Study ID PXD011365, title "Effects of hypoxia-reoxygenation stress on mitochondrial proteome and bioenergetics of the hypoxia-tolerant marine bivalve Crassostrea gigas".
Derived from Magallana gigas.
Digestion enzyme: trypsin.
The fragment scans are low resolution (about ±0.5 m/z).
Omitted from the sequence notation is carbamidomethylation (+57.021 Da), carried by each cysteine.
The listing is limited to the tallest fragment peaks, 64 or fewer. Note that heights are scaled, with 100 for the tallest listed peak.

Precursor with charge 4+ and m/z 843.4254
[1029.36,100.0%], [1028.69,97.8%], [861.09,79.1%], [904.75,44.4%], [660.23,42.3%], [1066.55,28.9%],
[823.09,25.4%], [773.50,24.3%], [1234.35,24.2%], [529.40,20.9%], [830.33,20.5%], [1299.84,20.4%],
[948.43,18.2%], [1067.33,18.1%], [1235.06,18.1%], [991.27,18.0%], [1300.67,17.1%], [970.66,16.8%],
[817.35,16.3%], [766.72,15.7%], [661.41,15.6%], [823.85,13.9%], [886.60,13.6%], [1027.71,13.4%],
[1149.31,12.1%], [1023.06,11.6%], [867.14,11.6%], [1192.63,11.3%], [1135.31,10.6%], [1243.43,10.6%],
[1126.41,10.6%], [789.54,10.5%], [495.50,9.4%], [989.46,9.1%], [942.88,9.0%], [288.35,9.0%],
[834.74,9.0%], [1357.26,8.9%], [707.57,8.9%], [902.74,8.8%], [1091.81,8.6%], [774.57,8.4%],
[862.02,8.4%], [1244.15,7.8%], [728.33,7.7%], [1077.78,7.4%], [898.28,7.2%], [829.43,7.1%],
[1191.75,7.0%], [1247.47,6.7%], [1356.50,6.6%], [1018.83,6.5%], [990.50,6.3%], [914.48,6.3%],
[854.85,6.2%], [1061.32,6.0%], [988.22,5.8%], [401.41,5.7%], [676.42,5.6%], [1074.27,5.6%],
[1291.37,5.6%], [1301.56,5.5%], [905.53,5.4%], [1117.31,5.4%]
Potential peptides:
1) RAFDDAIAELDTLNEESYKDSTLIMQLLR (confidence 99%)
Modified residues: none | Precursor mass error: -1.1 ppm | Explained intensity: 52% | Bond coverage: 15 of 28 | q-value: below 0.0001 | Neutral mass: 3369.672 Da | Residues the ladder does not order: R1-A6, A8-E9, T12-E16, S17-K19, L28-R29
Assignments:
[1029.36,100.0%] (?), [1028.69,97.8%] (b27+++), [861.09,79.1%] (?), [904.75,44.4%] (b24+++), [660.23,42.3%] (y5+), [1066.55,28.9%] (b28+++ or y28-H2O+++),
[823.09,25.4%] (?), [773.50,24.3%] (y6+ or b14++), [1234.35,24.2%] (b22-H2O++), [529.40,20.9%] (y4+), [830.33,20.5%] (?), [1299.84,20.4%] (b23++ or y11-H2O+),
[948.43,18.2%] (b25+++), [1067.33,18.1%] (?), [1235.06,18.1%] (?), [991.27,18.0%] (?), [1300.67,17.1%] (?), [970.66,16.8%] (y16++ or y8-NH3+),
[817.35,16.3%] (?), [766.72,15.7%] (b20+++), [661.41,15.6%] (y5+ M+1), [823.85,13.9%] (?), [886.60,13.6%] (y7+), [1027.71,13.4%] (?),
[1149.31,12.1%] (b20++), [1023.06,11.6%] (?), [867.14,11.6%] (b23+++), [1192.63,11.3%] (b21++), [1135.31,10.6%] (y19++), [1243.43,10.6%] (b22++),
[1126.41,10.6%] (?), [789.54,10.5%] (b7+), [495.50,9.4%] (b9++), [989.46,9.1%] (b9+), [942.88,9.0%] (?), [288.35,9.0%] (y2+),
[834.74,9.0%] (?), [1357.26,8.9%] (?), [707.57,8.9%] (?), [902.74,8.8%] (b16++), [1091.81,8.6%] (b19++), [774.57,8.4%] (?),
[862.02,8.4%] (?), [1244.15,7.8%] (?), [728.33,7.7%] (b19+++), [1077.78,7.4%] (y18++), [898.28,7.2%] (?), [829.43,7.1%] (?),
[1191.75,7.0%] (y20++), [1247.47,6.7%] (?), [1356.50,6.6%] (b24++), [1018.83,6.5%] (?), [990.50,6.3%] (b9+ M+1), [914.48,6.3%] (?),
[854.85,6.2%] (?), [1061.32,6.0%] (?), [988.22,5.8%] (?), [401.41,5.7%] (y3+), [676.42,5.6%] (b6+), [1074.27,5.6%] (?),
[1291.37,5.6%] (?), [1301.56,5.5%] (?), [905.53,5.4%] (?), [1117.31,5.4%] (?)